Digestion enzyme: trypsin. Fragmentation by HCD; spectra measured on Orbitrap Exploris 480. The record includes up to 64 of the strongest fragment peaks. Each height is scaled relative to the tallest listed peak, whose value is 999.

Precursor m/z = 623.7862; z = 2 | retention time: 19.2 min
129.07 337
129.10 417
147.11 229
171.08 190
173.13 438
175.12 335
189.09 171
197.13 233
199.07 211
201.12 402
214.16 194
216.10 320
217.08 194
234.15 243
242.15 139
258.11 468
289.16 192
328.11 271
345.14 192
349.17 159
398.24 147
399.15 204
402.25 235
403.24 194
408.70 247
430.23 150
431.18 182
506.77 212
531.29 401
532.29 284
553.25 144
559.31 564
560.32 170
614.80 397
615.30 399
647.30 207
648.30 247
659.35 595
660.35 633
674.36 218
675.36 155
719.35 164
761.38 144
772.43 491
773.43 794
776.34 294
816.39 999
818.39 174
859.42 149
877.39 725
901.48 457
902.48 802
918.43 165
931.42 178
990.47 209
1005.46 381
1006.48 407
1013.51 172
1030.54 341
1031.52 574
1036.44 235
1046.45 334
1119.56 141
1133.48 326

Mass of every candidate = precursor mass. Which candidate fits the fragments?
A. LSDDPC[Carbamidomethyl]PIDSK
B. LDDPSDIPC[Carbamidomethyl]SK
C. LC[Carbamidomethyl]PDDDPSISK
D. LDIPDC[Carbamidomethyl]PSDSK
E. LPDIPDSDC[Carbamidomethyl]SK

Answer A: LSDDPC[Carbamidomethyl]PIDSK.

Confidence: 99%
Interpreted peaks: y1 (147.11); y2 (234.15); y3 (349.17); y5 (559.31); y6 (719.35); y7 (816.39); y7²⁺ (408.70); y8 (931.42); y9 (1046.45); y10 (1133.48); b2 (201.12); b4 (431.18); y1-H2O (129.10); a2 (173.13); internal-DDP (328.11)